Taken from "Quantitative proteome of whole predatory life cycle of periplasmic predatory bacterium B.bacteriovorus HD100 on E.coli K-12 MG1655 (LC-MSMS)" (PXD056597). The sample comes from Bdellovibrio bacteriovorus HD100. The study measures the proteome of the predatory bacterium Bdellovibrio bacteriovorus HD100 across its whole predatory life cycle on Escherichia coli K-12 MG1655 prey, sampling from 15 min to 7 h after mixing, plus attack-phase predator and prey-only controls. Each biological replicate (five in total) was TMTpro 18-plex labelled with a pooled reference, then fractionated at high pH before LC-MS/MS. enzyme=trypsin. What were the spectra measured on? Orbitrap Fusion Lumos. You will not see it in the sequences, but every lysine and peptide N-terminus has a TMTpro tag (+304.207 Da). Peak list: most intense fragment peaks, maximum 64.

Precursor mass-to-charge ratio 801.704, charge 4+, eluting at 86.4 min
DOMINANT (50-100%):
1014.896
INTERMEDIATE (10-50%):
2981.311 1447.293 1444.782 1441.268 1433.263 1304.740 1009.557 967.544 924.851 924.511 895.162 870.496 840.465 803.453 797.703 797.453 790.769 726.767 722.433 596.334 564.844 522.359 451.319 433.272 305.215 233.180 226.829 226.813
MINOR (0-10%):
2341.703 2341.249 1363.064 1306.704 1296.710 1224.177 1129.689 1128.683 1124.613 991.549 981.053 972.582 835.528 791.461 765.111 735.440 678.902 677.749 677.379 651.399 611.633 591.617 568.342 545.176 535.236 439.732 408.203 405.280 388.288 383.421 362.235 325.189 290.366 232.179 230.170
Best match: GAYPFADFKEIIDRHLAEAK
Confidence: confident
Theoretical neutral mass: 3202.7961 Da; Share of listed intensity explained: 41%; Cleavages seen: 18 of 19; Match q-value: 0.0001; Protein: Disulfide interchange protein (Bd0789, Q6MPQ8); Protein positions: 241-260; Organism: Bdellovibrio bacteriovorus; Precursor neutral mass: 3202.787 Da
Peak identities: 305.22: intact tag; 362.24: b1; 405.28: a2; 433.27: b2; 451.32: y1; 522.36: y2; 564.84: y7++; 568.34: a3; 596.33: b3; 651.40: y3; 677.75: y12+++; 678.90: y9++; 722.43: y4; 726.77: y13+++; 735.44: y10++; 765.11: y14+++; 797.45: parent-NH3++++; 797.70: parent-NH3++++ iso1; 803.45: b9++; 835.53: y5; 840.47: b5; 924.51: b11++; 972.58: y6; 981.05: b12++; 1128.68: y7; 1129.69: y7 iso1; 1304.74: y17++